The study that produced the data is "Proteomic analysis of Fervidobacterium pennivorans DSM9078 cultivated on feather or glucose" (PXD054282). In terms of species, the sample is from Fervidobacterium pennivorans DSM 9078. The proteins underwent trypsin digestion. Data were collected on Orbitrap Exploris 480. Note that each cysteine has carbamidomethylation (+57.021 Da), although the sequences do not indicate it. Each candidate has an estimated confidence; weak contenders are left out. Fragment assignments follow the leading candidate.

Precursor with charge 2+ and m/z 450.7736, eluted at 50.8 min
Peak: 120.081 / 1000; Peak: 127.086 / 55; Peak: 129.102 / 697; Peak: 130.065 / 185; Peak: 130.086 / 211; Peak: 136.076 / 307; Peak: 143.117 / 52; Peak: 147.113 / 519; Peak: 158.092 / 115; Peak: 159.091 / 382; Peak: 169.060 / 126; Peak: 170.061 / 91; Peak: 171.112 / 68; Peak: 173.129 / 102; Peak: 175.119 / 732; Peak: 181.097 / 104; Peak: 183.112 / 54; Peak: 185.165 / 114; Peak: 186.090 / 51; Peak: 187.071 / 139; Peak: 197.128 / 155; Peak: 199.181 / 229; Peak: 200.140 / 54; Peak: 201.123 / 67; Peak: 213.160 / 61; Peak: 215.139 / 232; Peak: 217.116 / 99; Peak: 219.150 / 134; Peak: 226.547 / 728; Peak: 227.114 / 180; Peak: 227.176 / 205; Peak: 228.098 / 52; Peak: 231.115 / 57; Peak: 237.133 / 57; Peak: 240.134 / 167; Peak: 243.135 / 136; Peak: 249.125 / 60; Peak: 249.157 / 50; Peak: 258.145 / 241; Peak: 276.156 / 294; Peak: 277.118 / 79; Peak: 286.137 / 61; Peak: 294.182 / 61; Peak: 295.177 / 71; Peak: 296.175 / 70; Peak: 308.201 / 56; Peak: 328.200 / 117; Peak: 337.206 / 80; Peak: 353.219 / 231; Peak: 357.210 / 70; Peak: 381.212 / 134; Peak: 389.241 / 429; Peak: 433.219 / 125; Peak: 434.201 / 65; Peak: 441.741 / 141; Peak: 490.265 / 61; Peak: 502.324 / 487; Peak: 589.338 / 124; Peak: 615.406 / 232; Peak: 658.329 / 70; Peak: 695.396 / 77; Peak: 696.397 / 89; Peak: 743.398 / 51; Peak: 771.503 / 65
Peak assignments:
y1 +K: 147.113
y2 +E: 276.156
y3 +L: 389.241
y4 +I: 502.324
y5 +I: 615.406
y7 +GV: 771.503
b2 +EG: 187.071
b3 +V: 286.137
y1-H2O: 129.102
y1-NH3: 130.086
b2-H2O: 169.060
b4-H2O: 381.212
a3: 258.145
Possible identities:
1. EGVIILEK: near certain
Modifications: none
Share of listed intensity explained: 32%
Bonds covered: 7 of 7
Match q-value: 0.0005
Source protein: DNA-directed RNA polymerase subunit beta (rpoB, H9UF09)
Protein positions: 233-240
Organism: Fervidobacterium pennivorans
Termini: one end was not made by the enzyme
Order not fixed by the main ion series: none